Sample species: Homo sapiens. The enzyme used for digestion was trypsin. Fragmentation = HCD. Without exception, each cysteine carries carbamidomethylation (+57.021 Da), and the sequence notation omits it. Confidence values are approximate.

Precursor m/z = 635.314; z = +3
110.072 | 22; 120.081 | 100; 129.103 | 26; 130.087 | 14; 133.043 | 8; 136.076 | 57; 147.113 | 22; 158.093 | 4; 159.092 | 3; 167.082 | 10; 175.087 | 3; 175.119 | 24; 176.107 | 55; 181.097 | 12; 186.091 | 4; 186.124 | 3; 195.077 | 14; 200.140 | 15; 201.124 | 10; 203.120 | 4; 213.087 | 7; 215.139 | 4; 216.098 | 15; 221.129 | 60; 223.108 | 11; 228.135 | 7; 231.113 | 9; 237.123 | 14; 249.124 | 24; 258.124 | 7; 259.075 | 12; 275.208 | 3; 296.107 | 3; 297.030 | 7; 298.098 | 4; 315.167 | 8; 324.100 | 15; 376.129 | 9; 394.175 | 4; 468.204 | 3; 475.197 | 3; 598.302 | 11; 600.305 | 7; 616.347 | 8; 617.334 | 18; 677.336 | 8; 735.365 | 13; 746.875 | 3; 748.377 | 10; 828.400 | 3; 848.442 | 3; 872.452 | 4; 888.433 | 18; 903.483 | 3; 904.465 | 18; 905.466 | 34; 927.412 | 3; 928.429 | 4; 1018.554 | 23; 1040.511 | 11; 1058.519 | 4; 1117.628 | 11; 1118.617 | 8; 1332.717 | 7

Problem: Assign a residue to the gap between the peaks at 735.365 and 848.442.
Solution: A residue mass of 113.084, that of leucine or isoleucine (L/I), matches the observed gap of 113.077.

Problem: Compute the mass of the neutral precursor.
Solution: First m/z − 1.00728, then × 3: 1902.920 Da.

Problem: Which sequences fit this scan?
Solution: FTYCSQVLGLHCYKK (high, 99%)

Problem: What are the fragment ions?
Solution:
mz,ion
147.113,y1
275.208,y2
598.302,y4
735.365,y5
848.442,y6
905.466,y7
1018.554,y8
1117.628,y9
1332.717,y11
746.875,y12²⁺
828.400,y13²⁺
249.124,b2
129.103,y1-H2O
130.087,y1-NH3
888.433,y7-NH3
231.113,b2-H2O
394.175,b3-H2O
221.129,a2
200.140,QV-CO internal
216.098,SQ internal
228.135,QV internal
296.107,YC-CO internal
298.098,HC internal
315.167,SQV internal
324.100,YC internal
376.129,CSQ internal
468.204,GLHC internal
475.197,CSQV internal
110.072,imm. H
120.081,imm. F
133.043,imm. C(cam)
136.076,imm. Y

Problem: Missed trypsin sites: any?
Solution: The sequence shows 1: after K14.

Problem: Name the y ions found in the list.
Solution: y1, y2, y4, y5, y6, y7, y8, y9, y11, y12 and y13.

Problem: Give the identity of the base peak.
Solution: What appears at m/z 120.081 is imm. F, namely the immonium ion of phenylalanine.